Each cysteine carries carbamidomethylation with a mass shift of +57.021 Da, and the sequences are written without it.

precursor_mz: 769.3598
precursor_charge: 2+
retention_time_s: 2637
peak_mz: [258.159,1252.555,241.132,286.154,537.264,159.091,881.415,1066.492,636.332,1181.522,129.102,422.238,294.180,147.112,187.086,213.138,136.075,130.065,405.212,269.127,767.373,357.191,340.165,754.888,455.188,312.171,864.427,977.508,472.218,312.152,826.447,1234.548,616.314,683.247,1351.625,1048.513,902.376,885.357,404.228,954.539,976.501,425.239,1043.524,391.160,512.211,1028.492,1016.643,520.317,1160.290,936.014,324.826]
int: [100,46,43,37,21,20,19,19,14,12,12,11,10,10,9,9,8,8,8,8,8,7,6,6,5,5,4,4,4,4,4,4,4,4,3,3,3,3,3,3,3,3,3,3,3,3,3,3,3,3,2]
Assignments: 147.112 y1 +K | 294.180 y2 +F | 422.238 y3 +Q | 537.264 y4 +D | 636.332 y5 +V | 767.373 y6 +M | 881.415 y7 +N | 1066.492 y9 +GQ | 1181.522 y10 +D | 1252.555 y11 +A | 1351.625 y12 +V | 286.154 b2 +WV | 357.191 b3 +A | 472.218 b4 +D | 902.376 b8 | 129.102 y1-18 | 404.228 y3-18 | 405.212 y3-17 | 1234.548 y11-18 | 885.357 b8-17 | 258.159 a2 | 391.160 internal DQF | 159.091 imm(W)
Rank 1: WVADGQNMVDQFK, 99%
Mods: none | Calculated mass: 1536.7031 Da | Explained intensity: 69% | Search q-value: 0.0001 | Source protein: ABC transporter (MSMEG_1704, A0QT42) | Position in protein: 53-65 | Protein's organism: Mycolicibacterium smegmatis | Neutral mass: 1536.705 Da | Order not fixed by the main ion series: G5-Q6

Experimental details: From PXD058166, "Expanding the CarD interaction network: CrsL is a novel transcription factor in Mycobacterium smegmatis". The specimen is from Mycolicibacterium smegmatis. Recorded for this sample: material: cells; genotype: ApeB-FLAG; treatment: anhydrotetracycline induction; dose: 10 ng/mL anhydrotetracycline; time: stationary phase (24 h); medium: Middlebrook 7H9 with 0.2% glycerol and 0.05% Tween 80; extract: anti-FLAG immunoprecipitation eluate. The proteins were cleaved with trypsin. The instrument in this experiment was Orbitrap Fusion Lumos; ions were fragmented by HCD.